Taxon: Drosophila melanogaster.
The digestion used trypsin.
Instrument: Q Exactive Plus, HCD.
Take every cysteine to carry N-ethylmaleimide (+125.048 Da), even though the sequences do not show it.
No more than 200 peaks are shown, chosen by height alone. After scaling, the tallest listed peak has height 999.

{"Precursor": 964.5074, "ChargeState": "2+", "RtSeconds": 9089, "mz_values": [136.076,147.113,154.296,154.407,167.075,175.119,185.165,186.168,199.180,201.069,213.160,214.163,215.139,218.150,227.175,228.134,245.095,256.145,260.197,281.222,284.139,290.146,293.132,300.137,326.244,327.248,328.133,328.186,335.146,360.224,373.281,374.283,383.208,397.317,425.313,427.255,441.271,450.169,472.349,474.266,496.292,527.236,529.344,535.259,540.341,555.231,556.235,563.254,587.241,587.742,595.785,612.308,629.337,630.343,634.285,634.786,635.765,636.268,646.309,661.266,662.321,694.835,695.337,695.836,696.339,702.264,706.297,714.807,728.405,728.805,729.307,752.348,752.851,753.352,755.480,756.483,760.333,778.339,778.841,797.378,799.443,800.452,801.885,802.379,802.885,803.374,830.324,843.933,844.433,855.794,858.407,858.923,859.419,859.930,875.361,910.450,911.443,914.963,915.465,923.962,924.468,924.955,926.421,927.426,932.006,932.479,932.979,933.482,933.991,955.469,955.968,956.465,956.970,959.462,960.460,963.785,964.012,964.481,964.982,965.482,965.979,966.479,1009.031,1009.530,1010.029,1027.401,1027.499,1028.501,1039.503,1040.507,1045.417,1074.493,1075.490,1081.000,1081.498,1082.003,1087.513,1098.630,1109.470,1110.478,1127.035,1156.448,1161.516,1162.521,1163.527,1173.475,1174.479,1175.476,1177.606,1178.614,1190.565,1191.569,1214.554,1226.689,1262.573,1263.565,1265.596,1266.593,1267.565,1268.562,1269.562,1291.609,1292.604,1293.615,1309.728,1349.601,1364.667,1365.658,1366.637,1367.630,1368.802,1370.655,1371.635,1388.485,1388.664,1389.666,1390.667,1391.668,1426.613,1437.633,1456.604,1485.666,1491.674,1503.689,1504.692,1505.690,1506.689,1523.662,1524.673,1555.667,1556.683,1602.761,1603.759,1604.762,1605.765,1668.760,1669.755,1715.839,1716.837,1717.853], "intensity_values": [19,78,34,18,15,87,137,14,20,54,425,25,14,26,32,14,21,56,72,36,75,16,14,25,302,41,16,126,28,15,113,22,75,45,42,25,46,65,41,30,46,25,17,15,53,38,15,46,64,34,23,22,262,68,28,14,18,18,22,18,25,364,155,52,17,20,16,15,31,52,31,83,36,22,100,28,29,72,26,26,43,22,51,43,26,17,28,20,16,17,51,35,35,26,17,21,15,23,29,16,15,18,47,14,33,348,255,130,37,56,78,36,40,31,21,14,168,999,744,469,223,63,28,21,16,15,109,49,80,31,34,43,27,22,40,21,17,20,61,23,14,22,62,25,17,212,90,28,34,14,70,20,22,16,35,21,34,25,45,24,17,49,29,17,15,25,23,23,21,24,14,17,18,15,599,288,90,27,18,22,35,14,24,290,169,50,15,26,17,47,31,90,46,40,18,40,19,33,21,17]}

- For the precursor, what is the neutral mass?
  1927.000 Da; that is (m/z − 1.00728) times 2.

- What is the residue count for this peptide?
  A total of 16 residues.

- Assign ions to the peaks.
  175.119 → y1 +R
290.146 → y2 +D
629.337 → y5 +PNK
728.405 → y6 +V
799.443 → y7 +A
1027.499 → y8 +C
1190.565 → y9 +Y
595.785 → y9++
1291.609 → y10 +T
646.309 → y10++
1388.664 → y11 +P
694.835 → y11++
1503.689 → y12 +D
752.348 → y12++
1602.761 → y13 +V
801.885 → y13++
1715.839 → y14 +L
914.963 → y15++ +L
213.160 → b2 +VL
326.244 → b3 +L
425.313 → b4 +V
540.341 → b5 +D
612.308 → y5-NH3
1370.655 → y11-H2O
1371.635 → y11-NH3
185.165 → a2
397.317 → a4
199.180 → internal LL-CO
227.175 → internal LL
328.186 → internal LVD
441.271 → internal LLVD
661.266 → internal PTYCA
760.333 → internal PTYCAV
136.076 → Y immonium
186.168 → a2 iso1
214.163 → b2 iso1
327.248 → b3 iso1
630.343 → y5 iso1
695.337 → y11++ iso1
695.836 → y11++ iso2
696.339 → y11++ iso3
752.851 → y12++ iso1
753.352 → y12++ iso2
800.452 → y7 iso1
915.465 → y15++ iso1
1028.501 → y8 iso1
1191.569 → y9 iso1
1292.604 → y10 iso1
1293.615 → y10 iso2
1389.666 → y11 iso1
1390.667 → y11 iso2
1391.668 → y11 iso3
1504.692 → y12 iso1
1505.690 → y12 iso2
1506.689 → y12 iso3
1603.759 → y13 iso1
1604.762 → y13 iso2
1605.765 → y13 iso3
1716.837 → y14 iso1
1717.853 → y14 iso2

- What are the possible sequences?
  VLLVDPTYCAVPNKDR
Probability correct: 0.90

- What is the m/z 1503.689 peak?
  The peak at m/z 1503.689 belongs to y12, i.e. the last 12 residues (DPTYCAVPNKDR), charge 1+.

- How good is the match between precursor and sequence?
  Theoretical m/z 964.5009; mass error +6.7 ppm.

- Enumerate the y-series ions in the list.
  y1, y2, y5, y6, y7, y8, y9, y10, y11, y12, y13, y14 and y15.